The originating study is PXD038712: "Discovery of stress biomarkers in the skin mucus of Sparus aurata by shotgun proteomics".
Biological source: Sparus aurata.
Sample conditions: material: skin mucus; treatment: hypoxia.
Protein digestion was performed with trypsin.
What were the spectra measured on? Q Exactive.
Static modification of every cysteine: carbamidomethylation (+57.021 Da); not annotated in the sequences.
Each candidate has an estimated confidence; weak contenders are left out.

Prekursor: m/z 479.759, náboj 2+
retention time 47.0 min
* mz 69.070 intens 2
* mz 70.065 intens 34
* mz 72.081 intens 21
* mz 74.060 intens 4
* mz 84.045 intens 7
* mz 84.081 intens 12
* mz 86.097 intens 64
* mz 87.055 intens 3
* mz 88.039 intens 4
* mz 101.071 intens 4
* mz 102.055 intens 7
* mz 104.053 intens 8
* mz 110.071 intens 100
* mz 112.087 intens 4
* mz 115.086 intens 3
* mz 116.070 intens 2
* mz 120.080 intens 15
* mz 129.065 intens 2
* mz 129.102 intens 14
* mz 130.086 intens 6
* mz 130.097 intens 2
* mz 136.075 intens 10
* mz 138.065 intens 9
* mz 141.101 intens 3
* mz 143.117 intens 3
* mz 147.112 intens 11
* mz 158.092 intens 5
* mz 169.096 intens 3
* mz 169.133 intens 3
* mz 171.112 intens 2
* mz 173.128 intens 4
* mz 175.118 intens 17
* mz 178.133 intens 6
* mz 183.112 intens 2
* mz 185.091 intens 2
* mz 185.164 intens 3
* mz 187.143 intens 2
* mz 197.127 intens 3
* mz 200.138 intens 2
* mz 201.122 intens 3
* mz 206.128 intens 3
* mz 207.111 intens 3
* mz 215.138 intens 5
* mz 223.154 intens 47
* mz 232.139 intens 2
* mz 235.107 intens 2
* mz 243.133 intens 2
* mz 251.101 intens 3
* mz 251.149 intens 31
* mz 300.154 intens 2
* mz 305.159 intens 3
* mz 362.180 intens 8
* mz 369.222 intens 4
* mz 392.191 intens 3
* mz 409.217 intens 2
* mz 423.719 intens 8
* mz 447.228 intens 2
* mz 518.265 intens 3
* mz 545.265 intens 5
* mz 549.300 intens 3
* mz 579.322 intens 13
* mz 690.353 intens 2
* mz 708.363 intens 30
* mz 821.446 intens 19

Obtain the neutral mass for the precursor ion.
It is 957.503 Da, since (m/z − 1.00728) × 2 gives that value.

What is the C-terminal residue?
Arginine, R.

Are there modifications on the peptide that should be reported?
None to report.

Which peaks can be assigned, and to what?
175.118 = y1 | 409.217 = y3 | 579.322 = y5 | 708.363 = y6 | 821.446 = y7 | 251.149 = b2 | 158.092 = y1-NH3 | 305.159 = y2-NH3 | 392.191 = y3-NH3 | 690.353 = y6-H2O | 362.180 = b3-H2O | 223.154 = a2 | 143.117 = internal GI-CO | 171.112 = internal GI | 173.128 = internal IS-CO | 183.112 = internal IS-H2O | 201.122 = internal IS | 207.111 = internal SF-CO | 215.138 = internal LE-CO | 235.107 = internal SF | 243.133 = internal LE | 300.154 = internal LEG | 84.045 = E-H2O immonium | 86.097 = L/I immonium | 102.055 = E immonium | 110.071 = H immonium | 112.087 = R-NH3 immonium | 120.080 = F immonium

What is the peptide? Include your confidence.
HLEGISFR, 99%

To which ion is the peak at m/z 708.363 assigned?
The peak at m/z 708.363 belongs to y6, i.e. the last 6 residues (EGISFR), charge 1+.